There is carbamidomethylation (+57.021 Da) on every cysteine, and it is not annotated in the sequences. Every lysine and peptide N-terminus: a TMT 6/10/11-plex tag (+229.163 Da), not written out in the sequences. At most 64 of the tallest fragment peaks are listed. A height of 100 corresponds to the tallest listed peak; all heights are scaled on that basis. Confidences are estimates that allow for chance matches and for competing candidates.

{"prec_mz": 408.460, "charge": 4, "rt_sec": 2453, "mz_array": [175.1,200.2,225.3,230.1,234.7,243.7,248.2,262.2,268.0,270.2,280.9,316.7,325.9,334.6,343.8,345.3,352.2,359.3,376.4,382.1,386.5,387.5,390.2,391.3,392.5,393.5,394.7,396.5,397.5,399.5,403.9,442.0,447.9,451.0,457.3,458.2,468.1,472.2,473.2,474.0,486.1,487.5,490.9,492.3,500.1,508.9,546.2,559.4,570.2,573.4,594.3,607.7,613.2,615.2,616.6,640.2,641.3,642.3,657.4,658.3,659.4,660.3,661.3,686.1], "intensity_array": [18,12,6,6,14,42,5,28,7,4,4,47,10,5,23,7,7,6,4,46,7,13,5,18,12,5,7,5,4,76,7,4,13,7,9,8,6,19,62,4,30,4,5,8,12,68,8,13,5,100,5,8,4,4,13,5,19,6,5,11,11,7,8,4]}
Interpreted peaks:
- 175.1: y1
- 262.2: y2
- 200.2: y3^2
- 486.1: y4
- 243.7: y4^2
- 343.8: y6^2
- 316.7: b3^2
- 473.2: b6^2
- 508.9: b7^2
- 573.4: b8^2
- 616.6: b9^2
- 399.5: y3 or y7-18^2
Best candidate: RMDALEAESHSR
How sure: 99%
Alternatives: none found
Formula: C63[13C]4H112N21[15N]O23S
Theoretical neutral mass: 1629.8096 Da
Bond coverage: 7 of 11
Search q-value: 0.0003
Source protein: Uncharacterized protein (PAPYR_7266, A0ABQ8UIT2)
Protein positions: 959-970
Measured neutral mass: 1629.811 Da
Stretches of unproven order: R1-D3, A4-E6

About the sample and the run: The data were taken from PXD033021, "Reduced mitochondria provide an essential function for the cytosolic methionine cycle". Sample from Paratrimastix pyriformis. Sample details: material: cells; tmt channels: differential centrifugation subcellular fractions (LOPIT). Proteins were cut into peptides with trypsin. Acquisition details: instrument Orbitrap Fusion, fragmentation CID. MS2 resolution: low (0.5 m/z tolerance).